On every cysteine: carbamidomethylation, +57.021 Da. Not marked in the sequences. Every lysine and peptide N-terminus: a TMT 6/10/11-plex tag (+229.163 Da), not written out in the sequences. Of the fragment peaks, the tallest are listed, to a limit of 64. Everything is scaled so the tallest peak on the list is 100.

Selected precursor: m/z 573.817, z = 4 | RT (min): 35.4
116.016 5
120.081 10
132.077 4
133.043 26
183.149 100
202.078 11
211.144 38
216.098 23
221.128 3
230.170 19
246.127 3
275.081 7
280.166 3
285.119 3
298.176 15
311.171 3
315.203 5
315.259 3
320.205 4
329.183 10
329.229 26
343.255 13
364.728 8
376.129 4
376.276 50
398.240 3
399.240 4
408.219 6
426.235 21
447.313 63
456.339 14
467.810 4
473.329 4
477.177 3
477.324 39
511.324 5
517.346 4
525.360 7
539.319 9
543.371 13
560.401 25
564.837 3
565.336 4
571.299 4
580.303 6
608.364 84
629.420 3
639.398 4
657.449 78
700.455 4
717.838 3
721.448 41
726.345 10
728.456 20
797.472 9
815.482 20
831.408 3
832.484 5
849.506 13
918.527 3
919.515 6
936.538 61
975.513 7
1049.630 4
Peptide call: ILSNASCTTNCLAPLAK, probability 99%
PTMs: only the fixed ones
Molecular formula: C92[13C]8H172N24[15N]2O30S2
Matched intensity: 40%
Residues whose order the peaks leave open: N4-A5, T8-A13
Explained peaks:
ion	m/z
y4	657.449
y2	447.313
y1	376.276
C(cam) immonium	133.043
y4 2+	329.229
y3	560.401
b6	815.482
b5	728.456
intact tag	230.170
b2	456.339
b1	343.255
b3	543.371
b6-H2O	797.472
b7	975.513
b3-H2O	525.360
a5	700.455
TNC internal	376.129
b4-H2O	639.398
a1	315.259
CTTN internal	477.177

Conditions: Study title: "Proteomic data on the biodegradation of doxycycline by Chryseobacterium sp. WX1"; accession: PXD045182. The sample was taken from Chryseobacterium sp. P567. The sample was digested using trypsin. Acquisition details: instrument Orbitrap Exploris 480, fragmentation HCD.